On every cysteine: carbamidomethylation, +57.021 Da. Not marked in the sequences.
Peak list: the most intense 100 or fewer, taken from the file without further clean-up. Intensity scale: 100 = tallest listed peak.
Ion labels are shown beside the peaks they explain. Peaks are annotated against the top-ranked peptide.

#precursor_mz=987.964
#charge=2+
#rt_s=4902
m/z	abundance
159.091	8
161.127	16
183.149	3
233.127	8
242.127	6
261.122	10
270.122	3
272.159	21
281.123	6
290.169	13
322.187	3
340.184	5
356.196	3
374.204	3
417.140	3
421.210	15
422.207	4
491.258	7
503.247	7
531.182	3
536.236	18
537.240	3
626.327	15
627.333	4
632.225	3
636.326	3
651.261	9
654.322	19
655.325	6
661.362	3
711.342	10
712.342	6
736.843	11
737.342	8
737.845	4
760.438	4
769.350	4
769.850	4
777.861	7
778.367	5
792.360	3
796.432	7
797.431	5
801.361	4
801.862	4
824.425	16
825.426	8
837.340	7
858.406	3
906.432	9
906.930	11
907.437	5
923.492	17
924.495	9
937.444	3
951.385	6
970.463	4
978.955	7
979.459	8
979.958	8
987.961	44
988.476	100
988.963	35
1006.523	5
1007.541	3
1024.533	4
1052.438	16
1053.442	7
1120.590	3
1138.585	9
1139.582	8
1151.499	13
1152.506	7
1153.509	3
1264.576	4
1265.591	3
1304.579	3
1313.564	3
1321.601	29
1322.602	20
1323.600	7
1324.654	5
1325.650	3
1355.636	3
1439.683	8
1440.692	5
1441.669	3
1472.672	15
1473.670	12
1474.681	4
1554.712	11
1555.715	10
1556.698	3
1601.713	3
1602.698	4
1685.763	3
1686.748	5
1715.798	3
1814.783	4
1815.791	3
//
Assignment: no confident match
Observed mass: 1973.913 Da

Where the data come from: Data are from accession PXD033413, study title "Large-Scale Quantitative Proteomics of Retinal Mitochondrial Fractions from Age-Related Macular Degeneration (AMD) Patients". Sample origin: Homo sapiens. Sample details: material: retinal pigment epithelium, organelle-enriched fraction; clinical group: early AMD (Minnesota Grading System stage 2). Digestion was done with trypsin. Source instrument: Orbitrap Fusion Lumos.